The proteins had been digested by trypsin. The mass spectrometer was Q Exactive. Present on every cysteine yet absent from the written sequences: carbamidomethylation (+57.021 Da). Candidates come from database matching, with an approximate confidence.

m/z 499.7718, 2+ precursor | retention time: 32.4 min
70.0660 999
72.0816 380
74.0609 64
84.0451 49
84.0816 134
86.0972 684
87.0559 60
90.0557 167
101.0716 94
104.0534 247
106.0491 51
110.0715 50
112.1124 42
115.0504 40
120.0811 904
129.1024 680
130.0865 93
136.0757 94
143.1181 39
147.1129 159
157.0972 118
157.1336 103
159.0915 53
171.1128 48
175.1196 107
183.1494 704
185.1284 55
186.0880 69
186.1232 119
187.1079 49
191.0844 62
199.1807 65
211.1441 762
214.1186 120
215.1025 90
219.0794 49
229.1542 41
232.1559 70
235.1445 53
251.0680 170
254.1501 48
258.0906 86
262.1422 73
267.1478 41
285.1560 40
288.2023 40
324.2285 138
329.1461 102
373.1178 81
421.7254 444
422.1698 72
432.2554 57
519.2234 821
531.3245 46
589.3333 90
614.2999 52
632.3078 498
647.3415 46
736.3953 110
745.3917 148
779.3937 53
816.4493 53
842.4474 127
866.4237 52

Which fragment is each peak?
Imm-P at 70.0660; Imm-V at 72.0816; Imm-K-NH3 at 84.0816; Imm-L/I at 86.0972; a2 at 129.1024; y1-NH3 at 130.0865; y1 at 147.1129; b2 at 157.0972; internal PL-CO at 183.1494; internal PL at 211.1441; b3 at 254.1501; internal PC at 258.0906; y2 at 262.1422; internal PLL at 324.2285; internal PCD at 373.1178; y7++ at 421.7254; y3 at 422.1698; y4 at 519.2234; y5-H2O at 614.2999; y5 at 632.3078; y6 at 745.3917; y7 at 842.4474

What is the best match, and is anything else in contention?
1. GVPLLPCDK (99%)

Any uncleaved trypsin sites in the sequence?
There are none.

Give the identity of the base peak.
m/z 70.0660, ion Imm-P, the immonium ion of proline.

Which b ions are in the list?
b2 and b3.

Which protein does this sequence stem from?
Cyclic nucleotide-binding domain protein (MXAN_6249, Q1CYZ5), residues 377 to 385.